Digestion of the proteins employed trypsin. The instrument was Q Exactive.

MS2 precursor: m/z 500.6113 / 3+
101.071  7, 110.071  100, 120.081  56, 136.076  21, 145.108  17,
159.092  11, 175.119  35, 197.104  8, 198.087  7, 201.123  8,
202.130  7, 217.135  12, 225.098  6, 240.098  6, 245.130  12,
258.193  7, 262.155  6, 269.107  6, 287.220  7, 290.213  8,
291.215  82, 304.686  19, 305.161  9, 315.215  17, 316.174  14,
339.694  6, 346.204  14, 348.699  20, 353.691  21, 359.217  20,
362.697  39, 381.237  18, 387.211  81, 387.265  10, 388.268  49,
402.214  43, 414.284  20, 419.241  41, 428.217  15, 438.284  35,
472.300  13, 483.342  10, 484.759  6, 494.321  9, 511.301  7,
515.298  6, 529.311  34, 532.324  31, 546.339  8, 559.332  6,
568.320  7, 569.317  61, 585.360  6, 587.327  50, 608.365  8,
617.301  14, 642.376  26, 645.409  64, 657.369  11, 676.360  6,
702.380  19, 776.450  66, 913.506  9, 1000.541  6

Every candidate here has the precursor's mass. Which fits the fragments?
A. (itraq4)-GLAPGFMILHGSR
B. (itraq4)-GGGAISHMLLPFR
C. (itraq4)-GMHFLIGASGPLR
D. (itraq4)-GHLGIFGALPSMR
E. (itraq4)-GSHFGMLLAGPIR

B ((itraq4)-GGGAISHMLLPFR). For the b and y ions, the match counts are 5 for A, 14 for B, 5 for C, 2 for D and 2 for E.

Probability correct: 99%
Explained peaks: 110.07 Imm-H, 120.08 Imm-F, 145.11 tag ion, 175.12 y1, 197.10 SH-CO internal, 201.12 IS internal, 202.13 b1, 217.14 ML-CO internal, 225.10 SH internal, 245.13 ML internal, 269.11 HM internal, 305.16 y2-NH3, 316.17 b3, 353.69 b7-H2O++, 359.22 a4, 362.70 b7++, 387.21 b4, 402.21 y3-NH3, 419.24 y3, 428.22 b8++, 484.76 b9++, 515.30 y4-NH3, 532.32 y4, 559.33 a6, 569.32 b6-H2O, 587.33 b6, 645.41 y5, 776.45 y6, 913.51 y7, 1000.54 y8